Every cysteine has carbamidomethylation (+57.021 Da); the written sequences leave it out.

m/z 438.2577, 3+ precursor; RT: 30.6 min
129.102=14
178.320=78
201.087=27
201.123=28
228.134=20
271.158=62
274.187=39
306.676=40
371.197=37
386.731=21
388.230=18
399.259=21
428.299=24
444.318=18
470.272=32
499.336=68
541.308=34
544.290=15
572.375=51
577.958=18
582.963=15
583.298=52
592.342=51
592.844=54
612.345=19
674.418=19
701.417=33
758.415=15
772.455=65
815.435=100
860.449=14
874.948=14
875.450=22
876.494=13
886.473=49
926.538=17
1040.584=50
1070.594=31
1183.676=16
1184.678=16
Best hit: KAGNVAAEGAIAIK
Confidence in the match: possible
Next best: KAGNVAAEGAIALK (possible)
Precursor neutral mass: 1311.751 Da
Assignments, taking the likeliest candidate:
129.102=14 "y1-18"
178.320=78 "unknown"
201.087=27 "int AE"
201.123=28 "unknown"
228.134=20 "unknown"
271.158=62 "b6^2"
274.187=39 "c3"
306.676=40 "b7^2"
371.197=37 "unknown"
386.731=21 "y8^2"
388.230=18 "c4"
399.259=21 "unknown"
428.299=24 "z4"
444.318=18 "y4"
470.272=32 "b5"
499.336=68 "z5"
541.308=34 "b6"
544.290=15 "unknown"
572.375=51 "y6"
577.958=18 "unknown"
582.963=15 "unknown"
583.298=52 "unknown"
592.342=51 "c13^2"
592.844=54 "c13^2+i"
612.345=19 "b7"
674.418=19 "unknown"
701.417=33 "y7"
758.415=15 "c8"
772.455=65 "y8"
815.435=100 "c9"
860.449=14 "unknown"
874.948=14 "unknown"
875.450=22 "unknown"
876.494=13 "unknown"
886.473=49 "c10"
926.538=17 "z10"
1040.584=50 "z11"
1070.594=31 "c12"
1183.676=16 "c13"
1184.678=16 "c13+i"

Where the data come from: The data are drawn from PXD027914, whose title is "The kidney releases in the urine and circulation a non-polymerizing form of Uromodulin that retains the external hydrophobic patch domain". Sample conditions: organism: Homo sapiens; method: Orbitrap Fusion Lumos, trypsin digest, EThcD. Enzymatic digestion was performed using trypsin. The technique used to fragment the peptides was EThcD.